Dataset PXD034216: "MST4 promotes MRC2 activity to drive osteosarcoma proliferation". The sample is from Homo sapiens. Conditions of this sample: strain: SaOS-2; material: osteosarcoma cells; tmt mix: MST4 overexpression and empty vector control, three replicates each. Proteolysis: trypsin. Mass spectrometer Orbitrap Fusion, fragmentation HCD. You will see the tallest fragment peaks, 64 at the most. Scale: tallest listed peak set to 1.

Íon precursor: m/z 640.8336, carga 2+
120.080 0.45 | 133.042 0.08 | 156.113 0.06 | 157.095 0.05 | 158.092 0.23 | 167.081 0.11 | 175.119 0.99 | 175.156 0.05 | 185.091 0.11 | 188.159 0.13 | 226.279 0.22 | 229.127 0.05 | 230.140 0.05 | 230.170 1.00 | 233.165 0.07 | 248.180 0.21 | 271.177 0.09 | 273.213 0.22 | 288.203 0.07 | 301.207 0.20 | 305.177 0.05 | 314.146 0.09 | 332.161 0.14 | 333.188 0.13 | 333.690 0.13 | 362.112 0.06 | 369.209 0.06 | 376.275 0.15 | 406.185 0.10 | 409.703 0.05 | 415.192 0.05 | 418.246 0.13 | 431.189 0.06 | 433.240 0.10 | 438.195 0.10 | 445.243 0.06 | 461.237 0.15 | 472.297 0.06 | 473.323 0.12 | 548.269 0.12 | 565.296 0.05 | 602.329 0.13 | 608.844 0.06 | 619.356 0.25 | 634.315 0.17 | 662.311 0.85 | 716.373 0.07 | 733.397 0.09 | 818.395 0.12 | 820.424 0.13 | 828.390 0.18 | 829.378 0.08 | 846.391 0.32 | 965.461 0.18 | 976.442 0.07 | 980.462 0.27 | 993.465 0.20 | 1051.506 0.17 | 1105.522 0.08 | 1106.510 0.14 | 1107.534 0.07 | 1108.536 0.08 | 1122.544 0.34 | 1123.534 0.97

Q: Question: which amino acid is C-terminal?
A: The residue is arginine (R).

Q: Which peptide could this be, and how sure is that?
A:
  (+229.16)-AC(+57.02)SNPSFLR | 0.99

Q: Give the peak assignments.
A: 120.08 = imm. F, 133.04 = imm. C(cam), 157.10 = internal-PS-CO, 158.09 = y1-NH3, 167.08 = internal-PS-H2O, 175.12 = y1, 185.09 = internal-PS, 230.17 = intact tag, 271.18 = y2-NH3, 273.21 = a1, 288.20 = y2, 301.21 = b1, 332.16 = internal-PSF, 362.11 = internal-C(+57.02)SN, 418.25 = y3-NH3, 433.24 = a2, 445.24 = internal-PSFL, 461.24 = b2, 548.27 = b3, 602.33 = y5-NH3, 619.36 = y5, 634.32 = a4, 662.31 = b4, 716.37 = y6-NH3, 733.40 = y6, 820.42 = y7, 828.39 = b6-H2O, 829.38 = b6-NH3, 846.39 = b6, 976.44 = b7-NH3, 980.46 = y8, 993.47 = b7

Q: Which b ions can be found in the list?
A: b1, b2, b3, b4, b6 and b7.

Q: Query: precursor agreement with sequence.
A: The calculated m/z comes out at 640.8346, for an error of -1.5 ppm.

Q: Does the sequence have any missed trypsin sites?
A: Count: 0.

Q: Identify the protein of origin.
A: Molybdate-anion transporter (MFSD5, Q6N075), residues 32 to 40.